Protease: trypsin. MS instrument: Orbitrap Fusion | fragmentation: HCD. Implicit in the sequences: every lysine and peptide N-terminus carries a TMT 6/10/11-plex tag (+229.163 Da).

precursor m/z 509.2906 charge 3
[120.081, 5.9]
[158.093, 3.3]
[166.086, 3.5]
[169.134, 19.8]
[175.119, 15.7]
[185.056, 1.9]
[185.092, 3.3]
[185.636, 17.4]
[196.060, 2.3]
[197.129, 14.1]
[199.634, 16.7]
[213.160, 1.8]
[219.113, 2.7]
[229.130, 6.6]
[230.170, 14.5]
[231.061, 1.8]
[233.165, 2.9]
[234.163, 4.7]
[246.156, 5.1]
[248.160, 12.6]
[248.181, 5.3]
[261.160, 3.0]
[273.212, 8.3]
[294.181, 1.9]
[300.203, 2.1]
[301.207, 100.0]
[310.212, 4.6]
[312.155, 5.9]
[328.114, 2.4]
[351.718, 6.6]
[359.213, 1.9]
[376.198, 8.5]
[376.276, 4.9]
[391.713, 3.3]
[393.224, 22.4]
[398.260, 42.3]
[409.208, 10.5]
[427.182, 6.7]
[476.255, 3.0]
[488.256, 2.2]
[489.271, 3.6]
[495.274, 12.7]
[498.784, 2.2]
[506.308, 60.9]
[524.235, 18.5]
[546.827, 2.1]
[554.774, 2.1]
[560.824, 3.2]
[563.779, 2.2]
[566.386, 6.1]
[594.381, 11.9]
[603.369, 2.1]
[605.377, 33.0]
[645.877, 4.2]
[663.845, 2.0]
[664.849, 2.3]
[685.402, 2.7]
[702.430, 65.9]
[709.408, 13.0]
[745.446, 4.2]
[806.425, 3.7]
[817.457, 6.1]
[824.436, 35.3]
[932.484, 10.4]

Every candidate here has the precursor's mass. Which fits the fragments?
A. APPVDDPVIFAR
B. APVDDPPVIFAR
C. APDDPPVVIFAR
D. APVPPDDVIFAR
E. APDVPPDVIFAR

Choose A, APPVDDPVIFAR. Matches (b and y ions) = 14 for A, 10 for B, 7 for C, 9 for D and 9 for E.

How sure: 99%
Ion assignments:
F immonium 120.081
y1-NH3 158.093
PV-CO internal 169.134
y1 175.119
PV internal 197.129
VI internal 213.160
FA internal 219.113
y2-NH3 229.130
intact tag 230.170
DD internal 231.061
IF-CO internal 233.165
y2 246.156
IF internal 261.160
a1 273.212
PPV internal 294.181
b1 301.207
PVI internal 310.212
PVD internal 312.155
DDP internal 328.114
y6++ 351.718
y3-NH3 376.198
y3 393.224
b2 398.260
PPVD internal 409.208
PVDD internal 427.182
y4 506.308
PPVDD internal 524.235
a4 566.386
b4 594.381
y5 605.377
y6-NH3 685.402
y6 702.430
b5 709.408
b6-H2O 806.425
y7 817.457
b6 824.436
y8 932.484